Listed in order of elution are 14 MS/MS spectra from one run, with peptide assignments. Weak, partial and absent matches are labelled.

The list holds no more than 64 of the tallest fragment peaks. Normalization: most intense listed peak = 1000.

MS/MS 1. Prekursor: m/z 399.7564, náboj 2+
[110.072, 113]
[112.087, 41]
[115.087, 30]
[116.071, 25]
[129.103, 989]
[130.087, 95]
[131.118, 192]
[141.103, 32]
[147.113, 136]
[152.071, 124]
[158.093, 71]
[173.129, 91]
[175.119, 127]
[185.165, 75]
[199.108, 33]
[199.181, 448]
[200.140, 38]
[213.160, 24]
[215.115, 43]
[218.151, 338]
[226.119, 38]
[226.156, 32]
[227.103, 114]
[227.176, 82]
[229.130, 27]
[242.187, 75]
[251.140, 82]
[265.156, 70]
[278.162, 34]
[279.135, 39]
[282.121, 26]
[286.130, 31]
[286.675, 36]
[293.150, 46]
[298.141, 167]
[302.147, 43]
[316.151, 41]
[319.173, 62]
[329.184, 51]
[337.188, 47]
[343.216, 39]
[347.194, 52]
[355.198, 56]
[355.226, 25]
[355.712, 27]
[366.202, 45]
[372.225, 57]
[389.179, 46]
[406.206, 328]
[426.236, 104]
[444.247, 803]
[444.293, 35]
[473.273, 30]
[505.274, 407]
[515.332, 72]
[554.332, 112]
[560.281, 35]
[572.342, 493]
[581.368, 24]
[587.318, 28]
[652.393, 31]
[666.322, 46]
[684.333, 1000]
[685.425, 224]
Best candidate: LLKPEAK - confident, 99%
Bonds covered: 6 of 6
Interpreted peaks: {"147.113": "y1", "218.151": "y2", "347.194": "y3", "444.247": "y4", "572.342": "y5", "286.675": "y5^2+", "685.425": "y6", "343.216": "y6^2+", "227.176": "b2", "581.368": "b5", "129.103": "y1-H2O", "130.087": "y1-NH3", "200.140": "y2-H2O", "329.184": "y3-H2O", "426.236": "y4-H2O", "554.332": "y5-H2O", "278.162": "y5-NH3^2+", "199.181": "a2", "298.141": "int(PEA)", "337.188": "int(KPE-H2O)", "355.198": "int(KPE)"}

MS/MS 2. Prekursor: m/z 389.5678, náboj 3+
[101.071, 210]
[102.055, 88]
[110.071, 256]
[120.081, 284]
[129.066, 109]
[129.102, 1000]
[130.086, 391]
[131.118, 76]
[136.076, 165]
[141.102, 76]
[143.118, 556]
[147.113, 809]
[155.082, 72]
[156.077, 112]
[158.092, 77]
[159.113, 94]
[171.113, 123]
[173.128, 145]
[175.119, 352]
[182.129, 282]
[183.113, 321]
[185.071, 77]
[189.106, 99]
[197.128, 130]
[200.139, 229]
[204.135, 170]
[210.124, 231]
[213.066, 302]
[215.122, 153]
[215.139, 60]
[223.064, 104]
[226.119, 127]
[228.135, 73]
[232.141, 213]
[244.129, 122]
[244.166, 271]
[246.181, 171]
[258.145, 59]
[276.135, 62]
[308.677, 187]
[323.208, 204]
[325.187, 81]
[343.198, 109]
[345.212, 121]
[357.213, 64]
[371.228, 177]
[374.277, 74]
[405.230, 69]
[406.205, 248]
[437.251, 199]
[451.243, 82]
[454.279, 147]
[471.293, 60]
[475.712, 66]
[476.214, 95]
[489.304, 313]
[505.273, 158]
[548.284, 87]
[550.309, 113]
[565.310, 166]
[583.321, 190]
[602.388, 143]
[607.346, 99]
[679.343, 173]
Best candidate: unidentified

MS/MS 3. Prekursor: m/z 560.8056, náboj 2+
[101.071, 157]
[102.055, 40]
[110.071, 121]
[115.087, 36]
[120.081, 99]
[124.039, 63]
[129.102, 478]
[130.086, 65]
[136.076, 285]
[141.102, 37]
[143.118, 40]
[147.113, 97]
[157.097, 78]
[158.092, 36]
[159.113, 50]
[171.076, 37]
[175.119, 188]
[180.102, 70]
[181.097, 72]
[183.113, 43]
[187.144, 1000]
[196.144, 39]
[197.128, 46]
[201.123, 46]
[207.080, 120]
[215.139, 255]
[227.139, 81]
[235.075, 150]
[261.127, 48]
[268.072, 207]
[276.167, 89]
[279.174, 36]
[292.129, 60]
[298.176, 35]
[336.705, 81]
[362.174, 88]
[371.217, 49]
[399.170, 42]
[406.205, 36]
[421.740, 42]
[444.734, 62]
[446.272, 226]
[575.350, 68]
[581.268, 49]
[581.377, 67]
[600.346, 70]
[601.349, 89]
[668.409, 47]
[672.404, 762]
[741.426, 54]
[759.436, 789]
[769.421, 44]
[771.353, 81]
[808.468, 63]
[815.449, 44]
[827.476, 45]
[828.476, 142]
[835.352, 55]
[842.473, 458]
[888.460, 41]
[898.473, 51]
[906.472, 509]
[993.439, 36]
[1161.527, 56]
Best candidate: TLM[+15.9949]SP[+15.9949]LGITR - possible, 50%
Interpreted peaks: {"175.119": "y1", "276.167": "y2", "446.272": "y4", "672.404": "y6", "336.705": "y6^2+", "759.436": "y7", "906.472": "y8", "215.139": "b2", "362.174": "b3", "158.092": "y1-NH3", "741.426": "y7-H2O", "371.217": "y7-H2O^2+", "842.473": "y8-CH4SO", "888.460": "y8-H2O", "444.734": "y8-H2O^2+", "197.128": "b2-H2O", "298.176": "b3-CH4SO", "187.144": "a2", "207.080": "int(M[+15.9949]S-CO)", "227.139": "int(P[+15.9949]L)", "235.075": "int(M[+15.9949]S)", "261.127": "int(LM[+15.9949])"}

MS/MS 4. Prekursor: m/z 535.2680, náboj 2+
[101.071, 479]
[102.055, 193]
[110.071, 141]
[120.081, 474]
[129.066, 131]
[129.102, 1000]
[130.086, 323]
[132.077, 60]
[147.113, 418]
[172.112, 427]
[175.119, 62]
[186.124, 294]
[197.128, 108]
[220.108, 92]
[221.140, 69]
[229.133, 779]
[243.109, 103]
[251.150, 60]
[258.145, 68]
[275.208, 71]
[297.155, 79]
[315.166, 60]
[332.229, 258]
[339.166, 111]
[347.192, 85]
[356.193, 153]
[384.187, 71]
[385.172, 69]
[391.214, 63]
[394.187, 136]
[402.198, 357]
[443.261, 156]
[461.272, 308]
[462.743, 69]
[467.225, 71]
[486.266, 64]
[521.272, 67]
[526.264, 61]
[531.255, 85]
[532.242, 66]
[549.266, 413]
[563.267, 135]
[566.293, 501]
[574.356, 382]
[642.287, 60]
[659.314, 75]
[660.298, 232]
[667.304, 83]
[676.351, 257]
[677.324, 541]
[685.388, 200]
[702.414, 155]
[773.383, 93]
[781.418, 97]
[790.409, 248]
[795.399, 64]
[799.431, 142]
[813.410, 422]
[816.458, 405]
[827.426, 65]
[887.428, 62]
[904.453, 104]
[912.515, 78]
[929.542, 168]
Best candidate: [+26.0157]-MVHLTDAEK - likely, 75%
Interpreted peaks: {"147.113": "y1", "347.192": "y3", "563.267": "y5", "676.351": "y6", "813.410": "y7", "394.187": "b3", "129.102": "y1-H2O", "130.086": "y1-NH3", "258.145": "y2-H2O", "795.399": "y7-H2O", "526.264": "precursor-H2O^2+", "467.225": "int(HLTD)", "102.055": "E immonium", "110.071": "H immonium"}

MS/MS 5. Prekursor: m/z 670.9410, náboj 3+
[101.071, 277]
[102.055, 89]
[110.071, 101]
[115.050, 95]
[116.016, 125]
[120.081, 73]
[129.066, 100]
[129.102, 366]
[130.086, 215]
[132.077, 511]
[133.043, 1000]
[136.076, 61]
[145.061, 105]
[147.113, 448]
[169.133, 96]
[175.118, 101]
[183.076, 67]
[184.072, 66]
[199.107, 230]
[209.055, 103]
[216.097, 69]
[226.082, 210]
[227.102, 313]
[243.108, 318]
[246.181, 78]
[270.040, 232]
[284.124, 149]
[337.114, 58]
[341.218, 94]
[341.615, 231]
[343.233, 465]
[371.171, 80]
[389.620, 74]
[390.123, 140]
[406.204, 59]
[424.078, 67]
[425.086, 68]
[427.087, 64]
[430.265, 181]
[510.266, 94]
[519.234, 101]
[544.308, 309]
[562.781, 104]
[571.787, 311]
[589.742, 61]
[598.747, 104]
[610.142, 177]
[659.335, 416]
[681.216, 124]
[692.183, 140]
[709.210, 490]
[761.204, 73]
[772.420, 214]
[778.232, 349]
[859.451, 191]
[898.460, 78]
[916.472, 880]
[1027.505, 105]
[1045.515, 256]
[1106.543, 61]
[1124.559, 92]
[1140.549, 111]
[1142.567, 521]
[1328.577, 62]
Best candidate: NQQEGVC[+57.0215]PEGSIDNSPVK, carrying an iron(III) ion in place of three protons (+52.911 Da) at an undetermined site - probable, 90%
Interpreted peaks: {"147.113": "y1", "246.181": "y2", "343.233": "y3", "430.265": "y4", "544.308": "y5", "659.335": "y6", "772.420": "y7", "859.451": "y8", "916.472": "y9", "1045.515": "y10", "1142.567": "y11", "571.787": "y11^2+", "243.108": "b2", "371.171": "b3", "610.142": "b5", "709.210": "b6", "129.102": "y1-H2O", "130.086": "y1-NH3", "898.460": "y9-H2O", "1027.505": "y10-H2O", "1124.559": "y11-H2O", "562.781": "y11-H2O^2+", "226.082": "b2-NH3", "692.183": "b6-NH3", "681.216": "a6", "145.061": "int(GS)", "199.107": "int(PE-CO)", "227.102": "int(PE)", "284.124": "int(PEG)", "101.071": "Q immonium", "102.055": "E immonium", "133.043": "C(cam) immonium"}

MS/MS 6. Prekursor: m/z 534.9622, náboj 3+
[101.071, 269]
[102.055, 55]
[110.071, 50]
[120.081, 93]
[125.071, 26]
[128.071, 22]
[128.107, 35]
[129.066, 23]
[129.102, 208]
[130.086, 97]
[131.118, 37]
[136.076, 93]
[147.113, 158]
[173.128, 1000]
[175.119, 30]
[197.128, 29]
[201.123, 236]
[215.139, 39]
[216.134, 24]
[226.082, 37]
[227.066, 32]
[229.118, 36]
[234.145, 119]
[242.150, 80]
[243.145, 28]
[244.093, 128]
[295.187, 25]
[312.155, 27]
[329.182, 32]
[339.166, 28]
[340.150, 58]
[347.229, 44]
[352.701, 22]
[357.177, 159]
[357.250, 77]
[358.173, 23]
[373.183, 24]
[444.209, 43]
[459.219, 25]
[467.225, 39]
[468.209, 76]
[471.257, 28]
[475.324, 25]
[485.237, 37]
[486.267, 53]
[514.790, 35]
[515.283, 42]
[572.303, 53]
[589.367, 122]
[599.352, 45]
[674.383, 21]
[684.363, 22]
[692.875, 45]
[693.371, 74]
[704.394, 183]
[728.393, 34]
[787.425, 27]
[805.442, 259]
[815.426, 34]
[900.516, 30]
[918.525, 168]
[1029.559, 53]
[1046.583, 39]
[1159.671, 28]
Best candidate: SLQDLQLTN[+0.9840]NKISK - confident, 98%
Bonds covered: 12 of 13
Interpreted peaks: {"147.113": "y1", "234.145": "y2", "347.229": "y3", "475.324": "y4", "589.367": "y5", "295.187": "y5^2+", "704.394": "y6", "352.701": "y6^2+", "805.442": "y7", "918.525": "y8", "1046.583": "y9", "1159.671": "y10", "201.123": "b2", "329.182": "b3", "444.209": "b4", "129.102": "y1-H2O", "130.086": "y1-NH3", "216.134": "y2-H2O", "787.425": "y7-H2O", "900.516": "y8-H2O", "1029.559": "y9-NH3", "514.790": "y9-H2O^2+", "515.283": "y9-NH3^2+", "692.875": "y12-H2O^2+", "693.371": "y12-NH3^2+", "312.155": "b3-NH3", "173.128": "a2", "197.128": "int(LT-H2O)", "215.139": "int(LT)", "229.118": "int(DL)", "242.150": "int(LQ)", "243.145": "int(NK)", "244.093": "int(QD)", "357.177": "int(LQD)", "358.173": "int(N[+0.9840]NK)", "459.219": "int(TN[+0.9840]NK)", "471.257": "int(N[+0.9840]NKI)", "485.237": "int(QDLQ)", "101.071": "Q immonium"}

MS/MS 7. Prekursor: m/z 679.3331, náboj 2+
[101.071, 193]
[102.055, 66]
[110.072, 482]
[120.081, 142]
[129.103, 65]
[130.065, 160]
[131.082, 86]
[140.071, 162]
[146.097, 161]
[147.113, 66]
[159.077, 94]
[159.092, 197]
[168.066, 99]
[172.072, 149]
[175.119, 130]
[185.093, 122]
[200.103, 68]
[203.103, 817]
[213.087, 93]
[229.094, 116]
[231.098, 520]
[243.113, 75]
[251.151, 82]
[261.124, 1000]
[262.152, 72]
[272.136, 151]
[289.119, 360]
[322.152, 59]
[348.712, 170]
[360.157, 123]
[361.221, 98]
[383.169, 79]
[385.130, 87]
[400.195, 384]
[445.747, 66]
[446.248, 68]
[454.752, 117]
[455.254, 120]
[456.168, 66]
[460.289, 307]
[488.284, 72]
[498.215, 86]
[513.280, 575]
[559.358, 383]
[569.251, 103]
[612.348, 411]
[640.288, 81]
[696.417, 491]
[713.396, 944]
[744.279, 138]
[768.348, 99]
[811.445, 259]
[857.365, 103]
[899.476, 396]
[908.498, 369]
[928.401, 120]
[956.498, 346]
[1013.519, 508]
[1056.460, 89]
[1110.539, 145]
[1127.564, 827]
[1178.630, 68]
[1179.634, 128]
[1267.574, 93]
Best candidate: TENGGWTVIQN[-17.0265]R - unlikely, 35% or TENGGWTVIQ[-17.0265]NR - unlikely, 5%
Positional isomers that this scan does not fully resolve.
Interpreted peaks for the first candidate: {"175.119": "y1", "272.136": "y2", "400.195": "y3", "513.280": "y4", "612.348": "y5", "713.396": "y6", "899.476": "y7", "956.498": "y8", "1013.519": "y9", "1127.564": "y10", "231.098": "b2", "383.169": "y3-NH3", "1110.539": "y10-NH3", "213.087": "b2-H2O", "203.103": "a2", "172.072": "int(NG)", "229.094": "int(NGG)", "101.071": "Q immonium", "102.055": "E immonium", "159.092": "W immonium"}

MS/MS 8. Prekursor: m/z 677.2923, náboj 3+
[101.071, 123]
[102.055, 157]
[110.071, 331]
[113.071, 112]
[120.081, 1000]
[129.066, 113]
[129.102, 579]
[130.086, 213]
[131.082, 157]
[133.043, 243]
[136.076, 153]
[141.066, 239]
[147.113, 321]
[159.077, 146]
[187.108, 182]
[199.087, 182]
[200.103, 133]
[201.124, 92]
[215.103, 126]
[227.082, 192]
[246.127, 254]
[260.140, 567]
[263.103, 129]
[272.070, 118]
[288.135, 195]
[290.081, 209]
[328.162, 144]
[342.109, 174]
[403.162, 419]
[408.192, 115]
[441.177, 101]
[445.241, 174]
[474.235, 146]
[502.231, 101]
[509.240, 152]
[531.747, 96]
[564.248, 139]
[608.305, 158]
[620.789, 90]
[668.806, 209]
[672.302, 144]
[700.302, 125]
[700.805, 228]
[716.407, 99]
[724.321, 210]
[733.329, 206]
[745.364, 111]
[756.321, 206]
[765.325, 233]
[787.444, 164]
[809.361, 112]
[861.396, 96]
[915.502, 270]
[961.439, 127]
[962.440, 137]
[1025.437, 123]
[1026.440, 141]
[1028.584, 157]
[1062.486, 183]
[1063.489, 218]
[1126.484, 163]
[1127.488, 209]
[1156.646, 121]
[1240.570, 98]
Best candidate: GTFD[-18.0106]VEC[+57.0215]LTTDHYTGGM[+15.9949]K - probable, 85%
Bonds covered: 11 of 17
Interpreted peaks: {"147.113": "y1", "408.192": "y4", "509.240": "y5", "672.302": "y6", "809.361": "y7", "1025.437": "y9", "1126.484": "y10", "700.302": "y12^2+", "159.077": "b2", "403.162": "b4", "502.231": "b5", "129.102": "y1-H2O", "130.086": "y1-NH3", "445.241": "y5-CH4SO", "608.305": "y6-CH4SO", "745.364": "y7-CH4SO", "961.439": "y9-CH4SO", "1062.486": "y10-CH4SO", "141.066": "b2-H2O", "288.135": "b3-H2O", "131.082": "a2", "474.235": "a5", "102.055": "E immonium", "110.071": "H immonium", "120.081": "F immonium", "133.043": "C(cam) immonium", "136.076": "Y immonium", "962.440": "y9-CH4SO M+1", "1026.440": "y9 M+1", "1063.489": "y10-CH4SO M+1", "1127.488": "y10 M+1"}

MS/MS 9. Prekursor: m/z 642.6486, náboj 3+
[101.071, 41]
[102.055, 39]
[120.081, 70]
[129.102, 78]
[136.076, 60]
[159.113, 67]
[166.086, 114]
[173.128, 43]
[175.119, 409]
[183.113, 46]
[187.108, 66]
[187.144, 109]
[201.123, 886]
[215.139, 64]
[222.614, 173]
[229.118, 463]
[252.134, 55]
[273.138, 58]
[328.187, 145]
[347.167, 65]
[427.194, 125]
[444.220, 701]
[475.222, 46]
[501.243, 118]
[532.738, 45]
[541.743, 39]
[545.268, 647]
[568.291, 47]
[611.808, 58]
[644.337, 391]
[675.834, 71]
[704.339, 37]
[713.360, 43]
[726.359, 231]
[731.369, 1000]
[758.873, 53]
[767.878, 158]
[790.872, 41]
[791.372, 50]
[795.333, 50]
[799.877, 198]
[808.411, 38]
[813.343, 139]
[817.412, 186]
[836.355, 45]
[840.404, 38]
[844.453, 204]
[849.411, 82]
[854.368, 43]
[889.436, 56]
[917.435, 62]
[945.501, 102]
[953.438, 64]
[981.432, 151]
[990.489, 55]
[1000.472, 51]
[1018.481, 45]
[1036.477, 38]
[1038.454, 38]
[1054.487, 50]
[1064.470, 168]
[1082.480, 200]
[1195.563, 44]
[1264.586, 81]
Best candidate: no reliable match

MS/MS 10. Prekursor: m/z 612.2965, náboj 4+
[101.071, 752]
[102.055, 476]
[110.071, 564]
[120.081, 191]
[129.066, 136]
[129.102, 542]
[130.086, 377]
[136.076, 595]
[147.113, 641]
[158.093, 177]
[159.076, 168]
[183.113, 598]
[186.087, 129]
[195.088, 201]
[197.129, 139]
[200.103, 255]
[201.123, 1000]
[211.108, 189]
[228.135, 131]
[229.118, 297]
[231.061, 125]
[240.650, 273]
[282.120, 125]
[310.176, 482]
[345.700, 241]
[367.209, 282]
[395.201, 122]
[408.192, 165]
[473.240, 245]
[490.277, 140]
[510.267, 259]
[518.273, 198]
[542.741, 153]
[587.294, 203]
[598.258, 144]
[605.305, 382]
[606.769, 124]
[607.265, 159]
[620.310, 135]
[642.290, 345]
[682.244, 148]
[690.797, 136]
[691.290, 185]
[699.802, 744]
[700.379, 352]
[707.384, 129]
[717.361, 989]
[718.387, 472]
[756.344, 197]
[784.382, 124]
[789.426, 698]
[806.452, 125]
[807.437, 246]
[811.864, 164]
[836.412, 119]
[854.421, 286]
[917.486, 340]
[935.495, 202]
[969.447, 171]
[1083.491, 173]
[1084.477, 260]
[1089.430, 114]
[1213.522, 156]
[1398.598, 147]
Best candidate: EVLGHSIAQLNAEN[+0.9840]DHPFYYK - likely, 65% or EVLGHSIAQLN[+0.9840]AENDHPFYYK - unlikely, 35%
Positional isomers that this scan does not fully resolve.
Interpreted peaks for the first candidate: {"147.113": "y1", "310.176": "y2", "473.240": "y3", "620.310": "y4", "717.361": "y5", "854.421": "y6", "969.447": "y7", "1084.477": "y8", "542.741": "y8^2+", "1213.522": "y9", "607.265": "y9^2+", "1398.598": "y11", "699.802": "y11^2+", "756.344": "y12^2+", "229.118": "b2", "807.437": "b8", "935.495": "b9", "129.102": "y1-H2O", "130.086": "y1-NH3", "598.258": "y9-H2O^2+", "690.797": "y11-H2O^2+", "691.290": "y11-NH3^2+", "811.864": "y13-NH3^2+", "211.108": "b2-H2O", "518.273": "b5-H2O", "605.305": "b6-H2O", "718.387": "b7-H2O", "789.426": "b8-H2O", "917.486": "b9-H2O", "102.055": "a1", "201.123": "a2", "158.093": "int(NA-CO)", "186.087": "int(NA)", "195.088": "int(GH)", "200.103": "int(AQ)", "228.135": "int(LN)", "231.061": "int(N[+0.9840]D)", "282.120": "int(GHS)", "395.201": "int(LGHS)", "408.192": "int(PFY)", "101.071": "Q immonium", "110.071": "H immonium", "120.081": "F immonium", "136.076": "Y immonium"}

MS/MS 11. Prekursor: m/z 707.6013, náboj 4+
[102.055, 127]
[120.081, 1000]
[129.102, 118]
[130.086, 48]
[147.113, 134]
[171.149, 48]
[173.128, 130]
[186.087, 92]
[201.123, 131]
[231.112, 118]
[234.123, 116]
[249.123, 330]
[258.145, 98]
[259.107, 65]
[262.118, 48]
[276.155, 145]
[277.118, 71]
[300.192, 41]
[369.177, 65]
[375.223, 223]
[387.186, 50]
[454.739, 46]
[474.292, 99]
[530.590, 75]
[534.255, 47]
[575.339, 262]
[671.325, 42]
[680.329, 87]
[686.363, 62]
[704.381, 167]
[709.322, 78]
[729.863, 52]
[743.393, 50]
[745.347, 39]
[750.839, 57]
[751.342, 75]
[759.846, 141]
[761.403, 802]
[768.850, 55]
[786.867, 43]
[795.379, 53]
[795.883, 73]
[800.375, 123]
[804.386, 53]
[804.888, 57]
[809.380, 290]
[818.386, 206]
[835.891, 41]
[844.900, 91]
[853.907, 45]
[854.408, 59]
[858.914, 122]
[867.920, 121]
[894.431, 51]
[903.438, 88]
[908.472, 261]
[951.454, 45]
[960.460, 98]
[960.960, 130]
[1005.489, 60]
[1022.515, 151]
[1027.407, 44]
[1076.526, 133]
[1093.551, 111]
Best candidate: EFN[+0.9840]SDKEGHKYVTVVANFGETVVEK - likely, 80%
Interpreted peaks: {"147.113": "y1", "276.155": "y2", "375.223": "y3", "474.292": "y4", "575.339": "y5", "704.381": "y6", "761.403": "y7", "908.472": "y8", "454.739": "y8^2+", "1022.515": "y9", "1093.551": "y10", "277.118": "b2", "768.850": "b13^2+", "818.386": "b14^2+", "867.920": "b15^2+", "903.438": "b16^2+", "960.460": "b17^2+", "894.431": "b24^3+", "129.102": "y1-H2O", "130.086": "y1-NH3", "258.145": "y2-H2O", "743.393": "y7-H2O", "1005.489": "y9-NH3", "1076.526": "y10-NH3", "259.107": "b2-H2O", "1027.407": "b9-H2O", "709.322": "b12-H2O^2+", "759.846": "b13-H2O^2+", "809.380": "b14-H2O^2+", "858.914": "b15-H2O^2+", "951.454": "b17-H2O^2+", "102.055": "a1", "249.123": "a2", "173.128": "int(VT-CO)", "186.087": "int(AN)", "201.123": "int(VT)", "234.123": "int(NF-CO)", "262.118": "int(NF)", "300.192": "int(VTV)", "387.186": "int(GETV)", "120.081": "F immonium", "960.960": "b17^2+ M+1"}

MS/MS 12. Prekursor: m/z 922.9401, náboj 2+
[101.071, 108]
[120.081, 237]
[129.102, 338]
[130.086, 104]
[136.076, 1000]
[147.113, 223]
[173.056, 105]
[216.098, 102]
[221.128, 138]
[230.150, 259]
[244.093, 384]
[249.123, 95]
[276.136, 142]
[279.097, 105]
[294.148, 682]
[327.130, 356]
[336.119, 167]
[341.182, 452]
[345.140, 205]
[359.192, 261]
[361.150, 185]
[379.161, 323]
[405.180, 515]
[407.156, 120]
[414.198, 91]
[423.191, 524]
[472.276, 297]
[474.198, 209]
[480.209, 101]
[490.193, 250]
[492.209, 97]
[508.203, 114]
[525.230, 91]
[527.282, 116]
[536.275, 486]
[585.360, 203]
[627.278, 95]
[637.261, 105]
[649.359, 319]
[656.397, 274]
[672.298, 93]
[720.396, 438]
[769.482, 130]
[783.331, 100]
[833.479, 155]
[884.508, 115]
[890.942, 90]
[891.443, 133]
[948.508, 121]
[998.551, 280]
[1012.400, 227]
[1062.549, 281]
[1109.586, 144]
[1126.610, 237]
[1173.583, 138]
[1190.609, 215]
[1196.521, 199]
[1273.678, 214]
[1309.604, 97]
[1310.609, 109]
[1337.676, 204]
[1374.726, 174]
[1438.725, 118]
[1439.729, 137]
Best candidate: YN[+0.9840]GATFQNDIALIEM[+15.9949]K - confident, 98%
Bonds covered: 14 of 15
Interpreted peaks: {"147.113": "y1", "294.148": "y2", "423.191": "y3", "536.275": "y4", "649.359": "y5", "720.396": "y6", "833.479": "y7", "948.508": "y8", "1062.549": "y9", "1190.609": "y10", "1337.676": "y11", "1438.725": "y12", "279.097": "b2", "336.119": "b3", "407.156": "b4", "508.203": "b5", "783.331": "b7", "1012.400": "b9", "1196.521": "b11", "1309.604": "b12", "129.102": "y1-H2O", "130.086": "y1-NH3", "230.150": "y2-CH4SO", "276.136": "y2-H2O", "359.192": "y3-CH4SO", "405.180": "y3-H2O", "472.276": "y4-CH4SO", "585.360": "y5-CH4SO", "656.397": "y6-CH4SO", "769.482": "y7-CH4SO", "884.508": "y8-CH4SO", "998.551": "y9-CH4SO", "1126.610": "y10-CH4SO", "1173.583": "y10-NH3", "1273.678": "y11-CH4SO", "1374.726": "y12-CH4SO", "490.193": "b5-H2O", "637.261": "b6-H2O", "379.161": "a4", "480.209": "a5", "890.942": "precursor-CH4SO^2+", "173.056": "int(N[+0.9840]G)", "221.128": "int(TF-CO)", "244.093": "int(N[+0.9840]GA)", "249.123": "int(TF)", "345.140": "int(N[+0.9840]GAT)", "414.198": "int(NDIA)", "101.071": "Q immonium", "120.081": "F immonium", "136.076": "Y immonium", "891.443": "precursor-CH4SO^2+ M+1", "1310.609": "b12 M+1", "1439.729": "y12 M+1"}

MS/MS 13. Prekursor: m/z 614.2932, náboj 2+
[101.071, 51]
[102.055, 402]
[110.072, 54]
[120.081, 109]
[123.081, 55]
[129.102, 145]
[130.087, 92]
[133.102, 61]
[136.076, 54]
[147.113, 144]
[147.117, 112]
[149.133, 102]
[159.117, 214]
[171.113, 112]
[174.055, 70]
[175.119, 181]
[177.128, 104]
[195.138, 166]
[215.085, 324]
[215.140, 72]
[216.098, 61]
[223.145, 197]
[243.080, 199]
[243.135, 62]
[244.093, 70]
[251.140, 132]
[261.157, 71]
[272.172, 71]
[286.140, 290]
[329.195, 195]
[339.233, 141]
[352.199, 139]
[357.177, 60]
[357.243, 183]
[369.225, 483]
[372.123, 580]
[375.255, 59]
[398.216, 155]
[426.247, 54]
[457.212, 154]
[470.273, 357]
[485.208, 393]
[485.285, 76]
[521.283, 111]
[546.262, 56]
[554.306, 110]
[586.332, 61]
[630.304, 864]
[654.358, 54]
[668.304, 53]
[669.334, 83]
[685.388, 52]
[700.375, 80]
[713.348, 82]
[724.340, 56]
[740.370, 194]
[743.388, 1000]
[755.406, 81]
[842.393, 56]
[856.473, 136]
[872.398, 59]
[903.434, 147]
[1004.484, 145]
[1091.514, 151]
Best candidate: C[+39.9949]VEILC[+57.0215]TPPR - possible, 40%
Interpreted peaks: {"175.119": "y1", "272.172": "y2", "369.225": "y3", "470.273": "y4", "630.304": "y5", "743.388": "y6", "856.473": "y7", "243.080": "b2", "372.123": "b3", "485.208": "b4", "352.199": "y3-NH3", "215.085": "a2", "457.212": "a4", "215.140": "int(EI-CO)", "243.135": "int(EI)", "102.055": "E immonium"}

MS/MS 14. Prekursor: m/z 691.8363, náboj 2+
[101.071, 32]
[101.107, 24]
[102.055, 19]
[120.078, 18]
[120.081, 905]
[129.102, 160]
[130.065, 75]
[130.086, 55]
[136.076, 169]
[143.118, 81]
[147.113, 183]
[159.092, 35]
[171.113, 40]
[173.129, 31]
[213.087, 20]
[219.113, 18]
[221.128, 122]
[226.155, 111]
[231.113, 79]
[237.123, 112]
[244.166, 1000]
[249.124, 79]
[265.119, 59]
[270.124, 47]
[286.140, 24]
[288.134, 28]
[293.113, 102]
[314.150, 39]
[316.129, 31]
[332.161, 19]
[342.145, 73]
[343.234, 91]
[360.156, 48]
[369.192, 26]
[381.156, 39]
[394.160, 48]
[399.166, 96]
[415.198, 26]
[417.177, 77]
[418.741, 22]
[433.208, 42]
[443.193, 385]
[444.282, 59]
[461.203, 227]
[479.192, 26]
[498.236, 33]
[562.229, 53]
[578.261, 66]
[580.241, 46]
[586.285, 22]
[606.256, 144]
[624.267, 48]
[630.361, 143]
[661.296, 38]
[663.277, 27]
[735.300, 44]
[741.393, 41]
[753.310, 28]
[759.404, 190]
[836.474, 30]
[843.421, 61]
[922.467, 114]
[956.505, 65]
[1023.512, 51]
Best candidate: ET[-18.0106]FTYEWTVPK - possible, 50% or E[-18.0106]TFTYEWTVPK - possible, 40%
Positional isomers that this scan does not fully resolve.
Interpreted peaks for the first candidate: {"147.113": "y1", "244.166": "y2", "343.234": "y3", "444.282": "y4", "630.361": "y5", "759.404": "y6", "922.467": "y7", "1023.512": "y8", "213.087": "b2", "360.156": "b3", "461.203": "b4", "624.267": "b5", "753.310": "b6", "129.102": "y1-H2O", "130.086": "y1-NH3", "226.155": "y2-H2O", "741.393": "y6-H2O", "342.145": "b3-H2O", "443.193": "b4-H2O", "606.256": "b5-H2O", "735.300": "b6-H2O", "102.055": "a1", "332.161": "a3", "433.208": "a4", "221.128": "int(FT-CO)", "231.113": "int(T[-18.0106]F)", "237.123": "int(TY-CO)", "249.124": "int(FT)", "265.119": "int(TY)", "270.124": "int(WT-H2O)", "288.134": "int(WT)", "293.113": "int(YE)", "316.129": "int(EW)", "394.160": "int(TYE)", "399.166": "int(EWT-H2O)", "417.177": "int(EWT)", "479.192": "int(YEW)", "580.241": "int(TYEW)", "101.107": "K immonium", "120.081": "F immonium", "136.076": "Y immonium", "159.092": "W immonium"}

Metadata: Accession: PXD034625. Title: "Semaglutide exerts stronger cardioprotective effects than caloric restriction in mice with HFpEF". In terms of species, the sample is from Mus musculus. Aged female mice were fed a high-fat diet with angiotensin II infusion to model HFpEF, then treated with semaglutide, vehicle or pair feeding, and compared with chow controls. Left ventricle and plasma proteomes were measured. Conditions of this sample: material: blood plasma. Digest: trypsin. The spectra were recorded with HCD fragmentation.